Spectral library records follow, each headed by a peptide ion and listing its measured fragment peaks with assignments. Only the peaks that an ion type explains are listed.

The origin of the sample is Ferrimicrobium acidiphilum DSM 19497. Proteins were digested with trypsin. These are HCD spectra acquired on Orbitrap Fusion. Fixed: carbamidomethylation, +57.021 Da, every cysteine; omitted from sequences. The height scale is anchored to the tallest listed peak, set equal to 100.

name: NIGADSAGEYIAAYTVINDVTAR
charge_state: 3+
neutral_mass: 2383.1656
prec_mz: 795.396
x: [175.119,200.139,228.134,347.206,446.277,561.303,612.265,675.345,788.430,815.354,887.497,978.421,988.543,1091.499,1151.612,1162.543,1204.639,1216.560,1222.642,1233.576,1293.688]
y: [8,26,20,10,8,9,8,56,100,12,52,31,58,16,37,20,10,9,26,32,22]
ion: ["y1","a2","b2","y3","y4","y5","b7-NH3","y6","y7","b9","y8","b10","y9","b11","y10","b12","y11-H2O","b13-NH3","y11","b13","y12"]
Probability correct: 0.99

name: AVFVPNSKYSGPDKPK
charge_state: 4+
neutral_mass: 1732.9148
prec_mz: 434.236
x: [143.117,171.112,212.103,219.149,226.155,244.166,247.144,299.135,318.184,372.260,427.229,439.898,440.233,472.922,553.795,584.342,590.292,602.307,610.817,641.362,650.339,659.344,728.395,891.456,1019.547,1076.541,1106.586]
y: [52,10,5,52,4,14,11,4,3,11,4,46,47,4,5,5,4,5,22,8,13,100,12,20,5,3,8]
ion: ["a2","b2","internal PN","internal VF-CO","y2-H2O","y2","internal VF","internal PNS","b3","y3","internal PNSK","y12^3","y12^3 M+1","y13^3","y10^2","y5","internal PNSKY","y11-NH3^2","y11^2","y6","y12-H2O^2","y12^2","y7","y8","y9","b10-NH3","y10"]
Probability correct: 0.99